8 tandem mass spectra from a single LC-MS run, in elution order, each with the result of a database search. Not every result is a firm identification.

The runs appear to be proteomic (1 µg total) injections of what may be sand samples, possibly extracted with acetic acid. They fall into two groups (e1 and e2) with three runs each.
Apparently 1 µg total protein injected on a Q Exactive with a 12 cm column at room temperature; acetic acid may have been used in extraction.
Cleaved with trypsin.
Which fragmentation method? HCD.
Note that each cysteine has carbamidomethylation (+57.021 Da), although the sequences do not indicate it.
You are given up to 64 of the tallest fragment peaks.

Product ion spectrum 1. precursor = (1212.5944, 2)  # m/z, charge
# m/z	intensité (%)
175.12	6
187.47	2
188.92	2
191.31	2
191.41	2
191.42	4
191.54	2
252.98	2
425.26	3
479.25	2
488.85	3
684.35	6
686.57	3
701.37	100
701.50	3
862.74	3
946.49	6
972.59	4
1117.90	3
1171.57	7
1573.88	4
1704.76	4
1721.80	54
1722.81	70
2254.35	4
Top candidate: no reliable match

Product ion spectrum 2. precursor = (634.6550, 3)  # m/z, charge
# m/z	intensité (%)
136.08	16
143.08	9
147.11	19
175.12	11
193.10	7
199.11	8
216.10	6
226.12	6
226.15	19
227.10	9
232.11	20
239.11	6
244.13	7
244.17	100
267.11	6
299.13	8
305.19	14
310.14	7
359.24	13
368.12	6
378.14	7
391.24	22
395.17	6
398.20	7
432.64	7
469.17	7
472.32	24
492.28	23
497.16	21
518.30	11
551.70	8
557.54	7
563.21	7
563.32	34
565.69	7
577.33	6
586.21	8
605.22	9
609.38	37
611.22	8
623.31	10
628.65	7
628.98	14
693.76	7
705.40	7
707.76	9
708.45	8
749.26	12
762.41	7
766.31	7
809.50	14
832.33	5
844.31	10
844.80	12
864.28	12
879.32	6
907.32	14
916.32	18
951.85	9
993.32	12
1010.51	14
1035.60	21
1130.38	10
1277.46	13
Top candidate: QEHEQNTPETVHLIAR
Chance of being right: 99%
Annotation: 175.12 y1+, 305.19 y5++, 359.24 y3+, 378.14 b3-NH3+, 395.17 b3+, 472.32 y4+, 518.30 y9++, 609.38 y5+, 628.65 prec-H2O+++, 628.98 prec-NH3+++, 708.45 y6+, 766.31 b6+, 809.50 y7+, 1035.60 y9+

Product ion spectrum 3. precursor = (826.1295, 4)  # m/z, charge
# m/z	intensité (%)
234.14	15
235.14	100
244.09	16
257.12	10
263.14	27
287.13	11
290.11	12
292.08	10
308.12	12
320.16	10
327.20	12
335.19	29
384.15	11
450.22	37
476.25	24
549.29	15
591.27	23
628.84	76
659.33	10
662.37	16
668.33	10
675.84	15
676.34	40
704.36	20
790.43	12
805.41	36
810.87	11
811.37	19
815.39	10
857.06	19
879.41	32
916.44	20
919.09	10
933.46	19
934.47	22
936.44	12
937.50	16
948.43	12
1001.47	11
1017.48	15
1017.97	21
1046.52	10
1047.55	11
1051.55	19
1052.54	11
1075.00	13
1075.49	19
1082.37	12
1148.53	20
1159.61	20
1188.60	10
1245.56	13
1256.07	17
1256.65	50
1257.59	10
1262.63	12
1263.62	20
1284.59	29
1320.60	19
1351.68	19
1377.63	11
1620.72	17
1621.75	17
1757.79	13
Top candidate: VYGSAANAGSQFDYIHGMDEHNFQLVDTSK
Chance of being right: 99%
Annotation: 234.14 y2+, 235.14 a2+, 257.12 internal AAN, 263.14 b2+, 287.13 internal GSAA, 290.11 internal YGS-H2O, 308.12 internal YGS, 320.16 b3+, 335.19 y3+, 450.22 y4+, 549.29 y5+, 659.33 y11++, 662.37 y6+, 790.43 y7+, 810.87 y14++, 811.37 y14++ iso1, 879.41 y15++, 937.50 y8+, 1017.48 y17++, 1051.55 y9+, 1075.00 y18++, 1148.53 y19++, 1188.60 y10+, 1256.07 y21++, 1284.59 y22++, 1620.72 y14+, 1757.79 y15+

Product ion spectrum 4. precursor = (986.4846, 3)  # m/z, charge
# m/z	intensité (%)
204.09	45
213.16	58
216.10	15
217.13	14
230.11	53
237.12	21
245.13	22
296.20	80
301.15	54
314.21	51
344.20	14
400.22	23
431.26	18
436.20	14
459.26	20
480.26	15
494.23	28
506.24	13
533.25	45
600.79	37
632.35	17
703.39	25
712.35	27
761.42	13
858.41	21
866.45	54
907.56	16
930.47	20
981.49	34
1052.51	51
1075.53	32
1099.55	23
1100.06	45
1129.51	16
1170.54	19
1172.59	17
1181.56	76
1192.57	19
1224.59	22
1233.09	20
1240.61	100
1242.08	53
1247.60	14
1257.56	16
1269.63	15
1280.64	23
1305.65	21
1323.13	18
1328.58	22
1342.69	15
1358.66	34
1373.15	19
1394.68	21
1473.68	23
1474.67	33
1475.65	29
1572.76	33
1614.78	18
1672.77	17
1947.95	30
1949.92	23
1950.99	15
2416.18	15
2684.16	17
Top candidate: VLTYPPSN[Deamidated]HPLDEVNVEADYAINMVR
Chance of being right: 85%
Annotation: 213.16 b2+, 296.20 b3-H2O+, 314.21 b3+, 459.26 b4-H2O+, 632.35 y5+, 703.39 y6+, 866.45 y7+, 981.49 y8+, 1052.51 y9+, 1181.56 y10+, 1192.57 y21++, 1280.64 y11+, 1373.15 y24++, 1394.68 y12+, 1947.95 y17+

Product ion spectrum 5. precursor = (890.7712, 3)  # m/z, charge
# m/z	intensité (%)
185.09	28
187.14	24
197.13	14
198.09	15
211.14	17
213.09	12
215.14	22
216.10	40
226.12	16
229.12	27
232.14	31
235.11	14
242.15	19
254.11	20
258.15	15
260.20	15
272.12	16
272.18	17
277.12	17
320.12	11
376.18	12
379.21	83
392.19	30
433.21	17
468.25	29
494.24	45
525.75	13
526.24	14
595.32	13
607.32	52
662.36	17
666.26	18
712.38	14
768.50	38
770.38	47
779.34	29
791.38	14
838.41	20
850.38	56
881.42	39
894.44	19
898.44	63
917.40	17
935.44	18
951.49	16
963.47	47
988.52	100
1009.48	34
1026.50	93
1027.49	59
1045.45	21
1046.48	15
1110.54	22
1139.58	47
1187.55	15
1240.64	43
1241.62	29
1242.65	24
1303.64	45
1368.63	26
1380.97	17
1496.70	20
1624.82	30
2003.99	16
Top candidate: LDYYSQFQPSSLTIQQYLDFGR at M+1
Chance of being right: 99%
Annotation: 229.12 b2+, 232.14 y2+, 254.11 internal PSS-H2O, 272.12 internal PSS, 320.12 internal DFG, 376.18 internal LDF, 379.21 y3+, 392.19 b3+, 433.21 internal LDFG, 494.24 y4+, 607.32 y5+, 770.38 y6+, 881.42 y7-NH3+, 898.44 y7+, 917.40 b7+, 1009.48 y8-NH3+, 1026.50 y8+, 1045.45 b8+, 1139.58 y9+, 1240.64 y10+, 1624.82 y14+

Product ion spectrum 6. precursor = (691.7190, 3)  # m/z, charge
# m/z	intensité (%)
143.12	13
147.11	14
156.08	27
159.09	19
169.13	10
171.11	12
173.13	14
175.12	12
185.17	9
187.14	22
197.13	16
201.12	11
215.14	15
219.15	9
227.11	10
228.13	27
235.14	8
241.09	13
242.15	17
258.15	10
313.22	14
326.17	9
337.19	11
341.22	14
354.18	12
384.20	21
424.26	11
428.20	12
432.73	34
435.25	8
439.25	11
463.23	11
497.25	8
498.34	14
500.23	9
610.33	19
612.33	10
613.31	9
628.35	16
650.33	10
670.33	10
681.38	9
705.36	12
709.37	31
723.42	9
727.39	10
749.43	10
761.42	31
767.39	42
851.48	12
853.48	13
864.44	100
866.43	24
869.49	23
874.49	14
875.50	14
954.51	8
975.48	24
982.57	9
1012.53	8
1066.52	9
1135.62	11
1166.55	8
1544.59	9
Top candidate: LGGIWTLQLVQPPGLCLAH
Chance of being right: 99%
Annotation: 143.12 a2+, 156.08 y1+, 159.09 Imm-W, 171.11 b2+, 187.14 internal TL-CO, 197.13 internal TL-H2O, 215.14 internal TL, 227.11 y2+, 228.13 b3+, 242.15 internal LQ, 313.22 a4+, 341.22 b4+, 384.20 y7++, 428.20 internal PGLC, 432.73 y8++, 500.23 y4+, 610.33 b6-H2O+, 613.31 y5+, 628.35 b6+, 723.42 b7-H2O+, 767.39 y7+, 851.48 b8-H2O+, 864.44 y8+, 869.49 b8+, 975.48 y9-NH3+, 982.57 b9+

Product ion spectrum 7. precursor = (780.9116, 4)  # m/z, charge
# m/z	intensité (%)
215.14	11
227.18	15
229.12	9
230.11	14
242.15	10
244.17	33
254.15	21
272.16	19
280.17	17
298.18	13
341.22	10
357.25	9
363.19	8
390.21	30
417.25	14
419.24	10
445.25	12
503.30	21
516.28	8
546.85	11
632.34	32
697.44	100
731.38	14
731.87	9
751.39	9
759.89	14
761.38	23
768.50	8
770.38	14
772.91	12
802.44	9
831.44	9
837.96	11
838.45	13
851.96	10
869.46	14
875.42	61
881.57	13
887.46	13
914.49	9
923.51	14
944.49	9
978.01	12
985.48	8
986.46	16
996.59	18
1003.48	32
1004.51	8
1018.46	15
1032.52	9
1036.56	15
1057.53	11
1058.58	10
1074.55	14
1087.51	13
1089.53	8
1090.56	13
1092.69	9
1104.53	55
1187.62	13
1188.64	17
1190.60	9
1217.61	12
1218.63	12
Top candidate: SIAPSLFPALHPIDWSGIITQNEELSQR at M+1
Chance of being right: 90%
Annotation: 244.17 a3+, 254.15 b3-H2O+, 272.16 b3+, 280.17 internal PSL-H2O, 298.18 internal PSL, 390.21 y3+, 419.24 internal PALH, 445.25 internal PSLF, 503.30 y4+, 632.34 y5+, 761.38 y6+, 875.42 y7+, 985.48 y8-H2O+, 986.46 y8-NH3+, 1003.48 y8+, 1087.51 y9-NH3+, 1104.53 y9+, 1217.61 y10+

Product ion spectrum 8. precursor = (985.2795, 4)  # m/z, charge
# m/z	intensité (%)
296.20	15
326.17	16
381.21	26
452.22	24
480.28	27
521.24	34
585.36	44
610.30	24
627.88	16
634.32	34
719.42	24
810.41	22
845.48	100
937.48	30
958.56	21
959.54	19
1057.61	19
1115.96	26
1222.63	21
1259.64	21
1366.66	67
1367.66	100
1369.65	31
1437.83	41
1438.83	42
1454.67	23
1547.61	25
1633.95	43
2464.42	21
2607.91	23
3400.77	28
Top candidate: MPYYTAIHELFPPEQSLWVPVPSPVVLPYPIDLK at M+2
Chance of being right: 60%
Annotation: 296.20 internal VPV, 326.17 internal PID, 381.21 internal PVPS, 452.22 internal PPEQ, 480.28 internal PSPVV, 585.36 y5+, 610.30 b10++, 719.42 y13++, 845.48 y7+, 958.56 y8+, 1366.66 b11+, 1367.66 b11+ iso1, 1437.83 y13+, 1438.83 y13+ iso1, 1633.95 y15+